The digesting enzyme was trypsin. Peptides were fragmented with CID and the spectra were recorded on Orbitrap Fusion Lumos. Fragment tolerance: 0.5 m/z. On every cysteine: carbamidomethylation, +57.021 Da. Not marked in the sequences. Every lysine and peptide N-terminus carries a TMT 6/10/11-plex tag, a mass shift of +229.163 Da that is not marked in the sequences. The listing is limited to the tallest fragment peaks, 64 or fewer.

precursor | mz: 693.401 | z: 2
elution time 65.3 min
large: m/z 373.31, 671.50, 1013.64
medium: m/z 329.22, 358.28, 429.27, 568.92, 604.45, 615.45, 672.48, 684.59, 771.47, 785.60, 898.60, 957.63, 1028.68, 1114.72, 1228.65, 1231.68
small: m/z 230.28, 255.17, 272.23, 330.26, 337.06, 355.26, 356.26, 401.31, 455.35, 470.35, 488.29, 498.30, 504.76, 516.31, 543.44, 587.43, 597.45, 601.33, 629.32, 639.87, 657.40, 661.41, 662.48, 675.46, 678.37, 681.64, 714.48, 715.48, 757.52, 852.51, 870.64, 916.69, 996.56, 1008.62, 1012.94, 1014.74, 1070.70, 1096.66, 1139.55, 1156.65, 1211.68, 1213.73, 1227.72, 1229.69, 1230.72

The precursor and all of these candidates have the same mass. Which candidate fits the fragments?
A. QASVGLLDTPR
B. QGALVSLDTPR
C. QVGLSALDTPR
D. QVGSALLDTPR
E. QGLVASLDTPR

(A)
b and y ions matched in the spectrum: 19 for A, 11 for B, 14 for C, 13 for D and 12 for E.

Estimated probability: 99%
Labelled peaks: 272.23 (y2) | 373.31 (y3) | 488.29 (y4) | 601.33 (y5) | 771.47 (y7) | 957.63 (y9) | 1028.68 (y10) | 358.28 (b1) | 429.27 (b2) | 516.31 (b3) | 615.45 (b4) | 672.48 (b5) | 785.60 (b6) | 898.60 (b7) | 1013.64 (b8) | 1114.72 (b9) | 255.17 (y2-NH3) | 355.26 (y3-H2O) | 597.45 (b4-H2O) | 1096.66 (b9-H2O) | 401.31 (a2) | 757.52 (a6) | 684.59 (precursor-H2O^2) | 1014.74 (b8 iso1)